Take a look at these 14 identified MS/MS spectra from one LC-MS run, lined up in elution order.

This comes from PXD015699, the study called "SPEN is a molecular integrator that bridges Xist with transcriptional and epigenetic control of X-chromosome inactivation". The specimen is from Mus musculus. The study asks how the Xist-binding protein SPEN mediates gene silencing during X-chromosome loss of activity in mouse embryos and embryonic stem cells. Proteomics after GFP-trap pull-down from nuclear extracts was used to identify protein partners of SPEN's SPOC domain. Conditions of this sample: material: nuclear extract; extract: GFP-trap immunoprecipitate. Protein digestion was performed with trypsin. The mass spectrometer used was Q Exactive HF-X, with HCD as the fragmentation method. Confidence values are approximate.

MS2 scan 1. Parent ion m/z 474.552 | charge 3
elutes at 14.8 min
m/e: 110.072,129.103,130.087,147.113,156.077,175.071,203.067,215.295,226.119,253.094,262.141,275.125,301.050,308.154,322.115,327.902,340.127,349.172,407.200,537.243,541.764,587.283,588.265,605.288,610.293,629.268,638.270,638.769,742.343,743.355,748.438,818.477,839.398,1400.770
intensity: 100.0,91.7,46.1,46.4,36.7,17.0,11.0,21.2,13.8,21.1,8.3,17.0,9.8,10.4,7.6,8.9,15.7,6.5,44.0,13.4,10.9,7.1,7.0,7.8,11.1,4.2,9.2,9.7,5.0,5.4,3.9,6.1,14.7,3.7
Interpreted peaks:
110.072	immonium H
129.103	y1-H2O+
130.087	y1-NH3+
147.113	y1+
175.071	a2+
203.067	b2+
253.094	int DH
262.141	y2+
322.115	b3-H2O+
340.127	b3+
349.172	y3+
407.200	y10+++
537.243	b9++
541.764	y9++
587.283	y5-H2O+
588.265	y5-NH3+
605.288	y5+
610.293	y10++
629.268	b11-H2O++
638.270	b11++
638.769	b11++ isotope
742.343	y6+
839.398	y7+
Candidate sequences: {"SDHDKPHQQSDK": 0.99}
Bonds covered: 8 of 11

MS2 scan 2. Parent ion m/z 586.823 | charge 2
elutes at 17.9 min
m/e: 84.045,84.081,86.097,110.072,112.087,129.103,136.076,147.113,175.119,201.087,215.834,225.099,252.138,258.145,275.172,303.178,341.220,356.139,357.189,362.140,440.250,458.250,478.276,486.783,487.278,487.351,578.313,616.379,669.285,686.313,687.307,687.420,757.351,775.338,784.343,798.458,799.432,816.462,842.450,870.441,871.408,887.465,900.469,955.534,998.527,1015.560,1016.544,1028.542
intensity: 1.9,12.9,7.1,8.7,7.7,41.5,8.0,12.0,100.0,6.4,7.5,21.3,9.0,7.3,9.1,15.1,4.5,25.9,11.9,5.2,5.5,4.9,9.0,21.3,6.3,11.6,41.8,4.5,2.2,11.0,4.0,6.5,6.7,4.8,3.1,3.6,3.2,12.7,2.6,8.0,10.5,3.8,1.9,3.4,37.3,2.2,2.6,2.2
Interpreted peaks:
84.045	immonium E-H2O
84.081	immonium K-NH3
86.097	immonium L/I
112.087	immonium R-NH3
175.119	y1+
201.087	b2+
357.189	b3+
478.276	y8-NH3++
486.783	y8++
578.313	p-NH3++
616.379	y5+
669.285	b6-NH3+
686.313	b6+
687.420	y6+
757.351	b7+
798.458	y7-H2O+
799.432	y7-NH3+
816.462	y7+
870.441	b8+
955.534	y8-NH3+
998.527	b9+
Candidate sequences: {"AEREAEALKR": 0.99}
Bonds covered: 8 of 9

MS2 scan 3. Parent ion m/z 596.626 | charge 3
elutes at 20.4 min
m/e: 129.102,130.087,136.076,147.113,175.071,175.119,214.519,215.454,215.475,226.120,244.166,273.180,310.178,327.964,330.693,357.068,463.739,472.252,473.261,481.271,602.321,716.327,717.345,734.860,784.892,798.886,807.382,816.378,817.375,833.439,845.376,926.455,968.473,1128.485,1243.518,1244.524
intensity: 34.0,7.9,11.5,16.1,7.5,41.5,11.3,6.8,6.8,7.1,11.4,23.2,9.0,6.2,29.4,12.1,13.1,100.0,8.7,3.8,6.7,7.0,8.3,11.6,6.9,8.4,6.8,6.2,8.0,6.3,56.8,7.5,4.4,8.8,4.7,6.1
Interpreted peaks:
175.071	b2+
175.119	y1+
273.180	y4++
330.693	y5++
463.739	y8-NH3++
472.252	y8++
716.327	b7+
734.860	y13-NH3++
798.886	y14-NH3++
807.382	b15++
817.375	a8+
845.376	b8+
1128.485	b11+
1243.518	b12+
1244.524	b12+ isotope
Candidate sequences: {"SSQGREAEPGEDRTIR": 0.90}
Bonds covered: 6 of 15

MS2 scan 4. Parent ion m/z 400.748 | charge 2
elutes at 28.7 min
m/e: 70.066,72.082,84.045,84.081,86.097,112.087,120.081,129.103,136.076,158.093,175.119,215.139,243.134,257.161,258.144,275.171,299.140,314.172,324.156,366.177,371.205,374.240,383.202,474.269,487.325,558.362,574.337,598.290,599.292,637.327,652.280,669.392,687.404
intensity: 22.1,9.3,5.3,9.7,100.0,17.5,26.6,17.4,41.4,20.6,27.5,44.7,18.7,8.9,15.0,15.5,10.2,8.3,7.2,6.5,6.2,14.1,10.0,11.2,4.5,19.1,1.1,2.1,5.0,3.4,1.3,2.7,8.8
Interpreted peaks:
72.082	immonium V
84.045	immonium E-H2O
84.081	immonium K-NH3
86.097	immonium L/I
129.103	y1-H2O+
215.139	a2+
243.134	b2+
257.161	y2-H2O+
258.144	y2-NH3+
275.171	y2+
314.172	b3+
374.240	y3+
487.325	y4+
558.362	y5+
669.392	y6-H2O+
687.404	y6+
Candidate sequences: {"LEAIVQK": 0.99}
Bonds covered: 5 of 6

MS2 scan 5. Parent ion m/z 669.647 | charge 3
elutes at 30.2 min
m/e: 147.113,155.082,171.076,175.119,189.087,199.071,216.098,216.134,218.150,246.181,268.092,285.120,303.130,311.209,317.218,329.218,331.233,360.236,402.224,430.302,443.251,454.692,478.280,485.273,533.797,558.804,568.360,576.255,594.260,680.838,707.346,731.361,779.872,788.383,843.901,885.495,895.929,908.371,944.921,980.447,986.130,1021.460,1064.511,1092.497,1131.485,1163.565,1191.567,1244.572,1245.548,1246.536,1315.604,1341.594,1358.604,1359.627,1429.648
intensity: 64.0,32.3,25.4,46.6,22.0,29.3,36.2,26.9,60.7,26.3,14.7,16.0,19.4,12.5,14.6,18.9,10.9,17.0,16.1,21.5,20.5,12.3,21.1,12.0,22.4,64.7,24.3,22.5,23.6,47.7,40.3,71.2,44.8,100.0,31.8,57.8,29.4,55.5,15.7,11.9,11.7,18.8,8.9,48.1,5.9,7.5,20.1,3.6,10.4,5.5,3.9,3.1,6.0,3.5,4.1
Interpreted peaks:
147.113	y1+
189.087	a2+
199.071	b2-H2O+
216.098	int SQ
218.150	y2+
285.120	int SSQ-H2O
303.130	int SSQ
331.233	y3+
558.804	y10++
680.838	y12++
731.361	y13++
779.872	y14-NH3++
788.383	y14++
843.901	y15-NH3++
895.929	y16++
Candidate sequences: {"ESSQNTEDSRLNDEAIAK": 0.90}
Bonds covered: 8 of 17

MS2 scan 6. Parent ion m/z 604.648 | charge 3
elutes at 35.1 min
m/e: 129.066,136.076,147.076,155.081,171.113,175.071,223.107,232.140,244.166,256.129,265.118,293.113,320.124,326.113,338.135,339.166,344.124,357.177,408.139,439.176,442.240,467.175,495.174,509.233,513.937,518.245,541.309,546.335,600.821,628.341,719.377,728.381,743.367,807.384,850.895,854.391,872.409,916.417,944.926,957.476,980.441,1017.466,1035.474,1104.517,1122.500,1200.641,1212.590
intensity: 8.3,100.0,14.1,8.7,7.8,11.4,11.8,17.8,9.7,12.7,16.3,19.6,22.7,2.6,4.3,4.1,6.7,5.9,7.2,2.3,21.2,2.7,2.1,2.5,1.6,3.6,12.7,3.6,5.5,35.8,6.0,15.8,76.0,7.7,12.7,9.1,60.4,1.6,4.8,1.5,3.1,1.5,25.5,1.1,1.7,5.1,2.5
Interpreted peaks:
136.076	immonium Y
171.113	a2+
244.166	y2+
256.129	b3+
339.166	b4-H2O+
357.177	b4+
600.821	y11++
719.377	y14-H2O++
728.381	y14++
1200.641	y11+
1212.590	b12+
Candidate sequences: {"TPGTPGTPSYPRTPGTPK": 0.90}
Bonds covered: 5 of 17

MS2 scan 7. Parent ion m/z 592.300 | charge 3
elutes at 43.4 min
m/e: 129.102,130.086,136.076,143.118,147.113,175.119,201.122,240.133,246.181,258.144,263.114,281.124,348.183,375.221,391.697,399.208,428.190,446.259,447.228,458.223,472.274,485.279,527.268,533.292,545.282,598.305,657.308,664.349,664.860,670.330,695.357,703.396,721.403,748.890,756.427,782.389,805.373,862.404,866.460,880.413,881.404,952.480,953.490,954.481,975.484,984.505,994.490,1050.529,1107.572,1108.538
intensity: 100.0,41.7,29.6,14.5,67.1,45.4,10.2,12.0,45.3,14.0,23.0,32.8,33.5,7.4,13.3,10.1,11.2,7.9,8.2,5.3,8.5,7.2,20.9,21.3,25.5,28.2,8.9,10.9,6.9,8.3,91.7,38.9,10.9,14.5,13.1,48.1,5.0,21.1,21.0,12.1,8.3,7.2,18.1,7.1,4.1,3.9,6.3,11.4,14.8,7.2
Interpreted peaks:
175.119	y1+
240.133	int GIS-H2O
258.144	int GIS
348.183	y6++
391.697	y7++
399.208	y3+
527.268	y4+
598.305	y5+
695.357	y6+
782.389	y7+
805.373	b7-H2O+
862.404	b8-H2O+
880.413	b8+
952.480	y9+
975.484	b9-H2O+
Candidate sequences: {"ESSKFPFGISPAQSHR": 0.99}
Bonds covered: 8 of 15

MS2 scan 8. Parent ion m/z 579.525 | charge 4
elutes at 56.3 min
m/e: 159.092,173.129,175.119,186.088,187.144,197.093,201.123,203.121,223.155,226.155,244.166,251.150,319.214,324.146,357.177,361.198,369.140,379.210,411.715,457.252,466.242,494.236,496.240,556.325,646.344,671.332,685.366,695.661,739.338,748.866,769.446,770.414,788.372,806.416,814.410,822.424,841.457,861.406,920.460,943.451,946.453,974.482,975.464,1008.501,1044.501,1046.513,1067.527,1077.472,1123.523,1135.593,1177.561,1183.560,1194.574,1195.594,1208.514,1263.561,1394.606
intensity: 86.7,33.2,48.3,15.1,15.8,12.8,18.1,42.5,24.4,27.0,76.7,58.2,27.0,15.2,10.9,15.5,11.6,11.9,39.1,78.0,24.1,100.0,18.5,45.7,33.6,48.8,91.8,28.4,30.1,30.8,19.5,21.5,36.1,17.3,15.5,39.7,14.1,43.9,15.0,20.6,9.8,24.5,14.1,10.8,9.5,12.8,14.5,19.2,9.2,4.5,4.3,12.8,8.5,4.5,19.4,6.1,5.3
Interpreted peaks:
159.092	immonium W
175.119	y1+
186.088	int GQ
203.121	a2+
324.146	int WH
411.715	y7++
457.252	y4+
496.240	y8-NH3++
556.325	y5+
685.366	y6+
695.661	y17+++
739.338	y18+++
788.372	b7+
822.424	y7+
1008.501	y8+
1123.523	y9+
1194.574	y10+
Candidate sequences: {"VMTRDGQWFADWHEVPQGR": 0.99}
Bonds covered: 11 of 18

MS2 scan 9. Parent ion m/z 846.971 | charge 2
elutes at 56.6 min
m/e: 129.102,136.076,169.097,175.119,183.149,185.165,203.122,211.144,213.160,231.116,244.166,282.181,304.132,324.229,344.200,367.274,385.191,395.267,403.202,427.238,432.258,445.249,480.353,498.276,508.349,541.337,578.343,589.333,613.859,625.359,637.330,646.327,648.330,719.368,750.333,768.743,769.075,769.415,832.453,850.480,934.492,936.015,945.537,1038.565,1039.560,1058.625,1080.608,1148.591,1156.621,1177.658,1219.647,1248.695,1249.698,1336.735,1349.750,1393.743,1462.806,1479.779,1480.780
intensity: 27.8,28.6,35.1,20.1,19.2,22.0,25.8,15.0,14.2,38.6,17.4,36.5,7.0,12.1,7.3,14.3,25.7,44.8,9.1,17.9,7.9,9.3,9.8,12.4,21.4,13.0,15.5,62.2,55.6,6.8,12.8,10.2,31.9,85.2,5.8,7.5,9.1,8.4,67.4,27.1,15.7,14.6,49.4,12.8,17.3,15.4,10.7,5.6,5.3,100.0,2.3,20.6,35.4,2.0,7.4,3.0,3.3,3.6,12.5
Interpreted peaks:
129.102	y1-H2O+
203.122	a2+
231.116	b2+
244.166	y2+
344.200	b3+
427.238	b4-H2O+
445.249	b4+
498.276	b5-H2O+
541.337	y5+
589.333	y11++
637.330	int PPVTNQ
1080.608	y10+
1177.658	y11+
1248.695	y12+
1349.750	y13+
Candidate sequences: {"MVITAPPVTNQPVTPK": 0.90}
Bonds covered: 7 of 15

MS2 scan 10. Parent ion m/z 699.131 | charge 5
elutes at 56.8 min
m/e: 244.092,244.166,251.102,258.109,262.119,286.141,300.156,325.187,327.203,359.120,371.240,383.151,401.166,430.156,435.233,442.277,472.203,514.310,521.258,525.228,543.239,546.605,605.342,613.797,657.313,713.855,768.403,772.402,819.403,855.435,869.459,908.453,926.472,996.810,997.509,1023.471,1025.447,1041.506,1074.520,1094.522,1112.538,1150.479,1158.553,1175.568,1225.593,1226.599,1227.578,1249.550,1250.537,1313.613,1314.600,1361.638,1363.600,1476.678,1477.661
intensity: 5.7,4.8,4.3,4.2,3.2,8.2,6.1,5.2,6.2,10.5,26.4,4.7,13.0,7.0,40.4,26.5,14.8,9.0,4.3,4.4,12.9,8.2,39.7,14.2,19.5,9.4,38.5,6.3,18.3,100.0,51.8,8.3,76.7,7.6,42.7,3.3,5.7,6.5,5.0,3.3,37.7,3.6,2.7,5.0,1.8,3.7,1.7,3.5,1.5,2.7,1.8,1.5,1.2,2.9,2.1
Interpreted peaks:
325.187	int PNL
327.203	b3+
359.120	int DQD
435.233	y8++
514.310	y4+
521.258	y10++
546.605	y16+++
613.797	y12++
657.313	y13++
713.855	y14++
772.402	y7+
819.403	y16++
869.459	y8+
1041.506	y10+
1074.520	b9+
1175.568	b10+
1313.613	y13+
1361.638	b11+
1476.678	b12+
Candidate sequences: {"LNVFKNDQDTWDYTNPNLSGQGDPGSNPNKR": 0.90}
Bonds covered: 13 of 30

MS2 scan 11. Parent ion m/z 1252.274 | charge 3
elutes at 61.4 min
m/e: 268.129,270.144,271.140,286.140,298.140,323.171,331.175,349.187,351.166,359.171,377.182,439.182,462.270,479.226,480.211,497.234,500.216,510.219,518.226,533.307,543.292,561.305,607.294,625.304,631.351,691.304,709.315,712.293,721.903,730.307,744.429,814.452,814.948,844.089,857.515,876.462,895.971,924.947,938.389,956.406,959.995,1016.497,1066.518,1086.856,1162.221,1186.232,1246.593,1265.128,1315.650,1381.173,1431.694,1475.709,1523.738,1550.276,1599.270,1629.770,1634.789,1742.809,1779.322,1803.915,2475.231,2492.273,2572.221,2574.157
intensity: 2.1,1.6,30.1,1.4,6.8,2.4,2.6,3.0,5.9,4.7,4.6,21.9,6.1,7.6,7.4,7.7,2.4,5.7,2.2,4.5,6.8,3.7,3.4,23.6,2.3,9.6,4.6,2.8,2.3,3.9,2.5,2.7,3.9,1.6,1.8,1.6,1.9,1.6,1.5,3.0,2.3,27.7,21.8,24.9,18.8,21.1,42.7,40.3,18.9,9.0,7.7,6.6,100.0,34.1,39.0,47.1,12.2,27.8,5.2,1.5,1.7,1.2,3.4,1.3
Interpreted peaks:
268.129	int PST-H2O
271.140	b3+
286.140	int PST
351.166	b4-NH3+
439.182	int PEPD
479.226	b5-H2O+
480.211	b5-NH3+
497.234	b5+
518.226	int PSTMT
631.351	y5+
691.304	b7-H2O+
709.315	b7+
744.429	y6+
814.452	y12++
814.948	y12++ isotope
857.515	y7+
895.971	y13++
959.995	y14++
1162.221	y28+++
1246.593	p-NH3+++
1265.128	y19++
1315.650	y20++
1381.173	y21++
1431.694	y22++
1523.738	y24++
1629.770	y26++
1742.809	y28++
Candidate sequences: {"QAAPEPDPSTMTPQEQQQYWYRQHLLSLQQR": 0.90}
Bonds covered: 13 of 30

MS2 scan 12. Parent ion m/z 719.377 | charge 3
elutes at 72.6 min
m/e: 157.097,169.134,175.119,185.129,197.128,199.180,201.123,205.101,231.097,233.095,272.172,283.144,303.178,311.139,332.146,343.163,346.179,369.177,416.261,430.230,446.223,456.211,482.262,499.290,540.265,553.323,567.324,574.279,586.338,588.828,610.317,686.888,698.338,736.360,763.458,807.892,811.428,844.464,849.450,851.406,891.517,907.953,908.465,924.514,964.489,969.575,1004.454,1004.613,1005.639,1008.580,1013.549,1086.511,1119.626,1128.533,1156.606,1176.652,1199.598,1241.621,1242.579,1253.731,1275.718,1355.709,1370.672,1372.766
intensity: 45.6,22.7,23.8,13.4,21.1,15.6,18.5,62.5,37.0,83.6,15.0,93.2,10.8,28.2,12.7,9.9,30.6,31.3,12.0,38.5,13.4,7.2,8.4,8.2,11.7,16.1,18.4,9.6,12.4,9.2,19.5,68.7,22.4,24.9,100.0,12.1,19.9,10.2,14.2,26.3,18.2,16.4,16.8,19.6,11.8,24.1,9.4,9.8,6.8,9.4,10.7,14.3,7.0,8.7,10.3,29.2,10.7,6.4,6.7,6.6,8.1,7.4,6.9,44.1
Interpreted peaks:
175.119	y1+
283.144	a2+
303.178	y2+
311.139	b2+
369.177	int PVGD
416.261	y3+
482.262	int PVGDL
553.323	y4+
588.828	y10++
610.317	int PVGDLQ
686.888	y12++
763.458	y6+
891.517	y7+
1119.626	y9+
1176.652	y10+
1275.718	y11+
1372.766	y12+
Candidate sequences: {"YFTSDGLPVGDLQPLHIQR": 0.99}
Bonds covered: 11 of 18

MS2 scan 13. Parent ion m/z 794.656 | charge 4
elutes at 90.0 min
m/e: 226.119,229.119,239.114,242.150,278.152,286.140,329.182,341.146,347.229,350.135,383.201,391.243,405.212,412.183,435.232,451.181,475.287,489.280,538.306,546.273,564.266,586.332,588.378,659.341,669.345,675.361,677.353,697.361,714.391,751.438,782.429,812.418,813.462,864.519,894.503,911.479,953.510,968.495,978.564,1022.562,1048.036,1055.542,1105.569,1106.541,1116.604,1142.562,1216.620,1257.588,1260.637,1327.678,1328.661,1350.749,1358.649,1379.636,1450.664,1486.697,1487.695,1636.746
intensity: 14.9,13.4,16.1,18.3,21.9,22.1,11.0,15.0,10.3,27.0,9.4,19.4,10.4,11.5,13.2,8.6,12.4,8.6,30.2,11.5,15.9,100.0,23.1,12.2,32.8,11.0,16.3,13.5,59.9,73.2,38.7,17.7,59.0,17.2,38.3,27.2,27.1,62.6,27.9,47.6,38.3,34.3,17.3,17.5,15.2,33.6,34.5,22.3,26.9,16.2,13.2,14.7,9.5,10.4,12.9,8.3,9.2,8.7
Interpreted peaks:
329.182	int QLS
347.229	y3+
350.135	int SFD
405.212	int YLQ
451.181	int TSFD
475.287	y4+
564.266	b5+
588.378	y5+
659.341	b6-H2O+
677.353	b6+
751.438	y6+
812.418	b15++
864.519	y7+
968.495	y18-H2O++
978.564	y8+
Candidate sequences: {"LTSFDIPATYLTGDKTDSEAANIYLQLSK": 0.90}
Bonds covered: 9 of 28
Further peaks fit a co-eluting peptide: GLDPERIIGATDSSGELMFLMK [z=3] - y2+ 278.152, b3+ 286.140, y4+ 538.306, y5+ 669.345, y6+ 782.429, b8+ 894.503, y7+ 911.479, b10+ 1022.562, y10+ 1142.562, y11+ 1257.588, y14+ 1486.697

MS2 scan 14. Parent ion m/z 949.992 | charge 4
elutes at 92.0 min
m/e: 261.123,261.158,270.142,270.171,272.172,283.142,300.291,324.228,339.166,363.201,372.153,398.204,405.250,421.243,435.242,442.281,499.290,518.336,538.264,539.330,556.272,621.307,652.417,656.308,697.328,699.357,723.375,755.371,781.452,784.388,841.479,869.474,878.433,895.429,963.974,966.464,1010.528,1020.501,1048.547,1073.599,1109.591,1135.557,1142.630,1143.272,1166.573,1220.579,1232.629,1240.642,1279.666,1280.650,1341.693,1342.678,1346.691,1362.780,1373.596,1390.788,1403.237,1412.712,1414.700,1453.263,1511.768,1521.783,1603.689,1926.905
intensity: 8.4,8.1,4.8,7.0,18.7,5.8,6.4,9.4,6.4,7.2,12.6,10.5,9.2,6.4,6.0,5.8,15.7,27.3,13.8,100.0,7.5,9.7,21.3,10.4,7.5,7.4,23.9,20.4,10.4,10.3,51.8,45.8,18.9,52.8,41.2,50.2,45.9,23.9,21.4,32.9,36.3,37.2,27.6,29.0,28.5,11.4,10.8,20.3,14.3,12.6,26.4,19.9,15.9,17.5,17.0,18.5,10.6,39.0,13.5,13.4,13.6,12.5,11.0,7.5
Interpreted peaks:
270.171	y5++
272.172	y2+
372.153	b3+
442.281	y4+
539.330	y5+
652.417	y6+
781.452	y7+
1010.528	y9+
1109.591	y10+
1240.642	y11+
1341.693	y12+
1346.691	y24++
1403.237	y25++
1412.712	y13+
1511.768	y14+
Candidate sequences: {"NEQNGAAAHVIAEDVKLLQFHVATMVDNELPGLPR": 0.90}
Bonds covered: 14 of 34